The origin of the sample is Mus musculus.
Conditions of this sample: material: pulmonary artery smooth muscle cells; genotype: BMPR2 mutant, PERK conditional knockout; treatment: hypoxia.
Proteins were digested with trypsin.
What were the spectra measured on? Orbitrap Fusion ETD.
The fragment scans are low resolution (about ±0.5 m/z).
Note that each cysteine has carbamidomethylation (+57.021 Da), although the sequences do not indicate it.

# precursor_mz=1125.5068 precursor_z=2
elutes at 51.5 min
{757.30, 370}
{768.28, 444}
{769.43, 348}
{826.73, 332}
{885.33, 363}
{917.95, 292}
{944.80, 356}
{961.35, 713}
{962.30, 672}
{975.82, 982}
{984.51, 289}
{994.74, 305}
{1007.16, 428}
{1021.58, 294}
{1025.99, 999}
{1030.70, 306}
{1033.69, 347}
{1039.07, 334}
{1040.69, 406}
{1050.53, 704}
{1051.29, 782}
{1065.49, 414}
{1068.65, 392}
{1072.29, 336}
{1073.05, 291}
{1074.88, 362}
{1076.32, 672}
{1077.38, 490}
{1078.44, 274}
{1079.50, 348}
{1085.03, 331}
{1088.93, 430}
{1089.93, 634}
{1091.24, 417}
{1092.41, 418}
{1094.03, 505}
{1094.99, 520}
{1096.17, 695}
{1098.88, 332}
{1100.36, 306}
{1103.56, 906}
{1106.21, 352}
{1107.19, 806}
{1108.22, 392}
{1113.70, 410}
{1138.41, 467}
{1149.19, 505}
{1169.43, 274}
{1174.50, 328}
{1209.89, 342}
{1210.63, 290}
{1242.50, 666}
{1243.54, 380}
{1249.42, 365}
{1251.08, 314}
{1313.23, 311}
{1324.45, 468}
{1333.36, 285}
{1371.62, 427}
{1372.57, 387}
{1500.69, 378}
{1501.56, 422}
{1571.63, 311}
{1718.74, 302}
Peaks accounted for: y6 at 757.30 | y7 +Q at 885.33 | y8 +V at 984.51 | y9 +E at 1113.70 | y10 +E at 1242.50 | y11 +E at 1371.62 | y12 +E at 1500.69 | y13 +A at 1571.63 | y14 +F at 1718.74 | y10 M+1 at 1243.54 | y11 M+1 at 1372.57 | y12 M+1 at 1501.56
Putative IDs: {"(+42.01)-MKDDFAEEEEVQSFGYKR": "90%"}
Calculated monoisotopic mass: 2248.9947 Da
Precursor mass error: +1.9 ppm
Intensity explained: 17%
Bond coverage: 9 of 17
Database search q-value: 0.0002
Observed mass: 2248.999 Da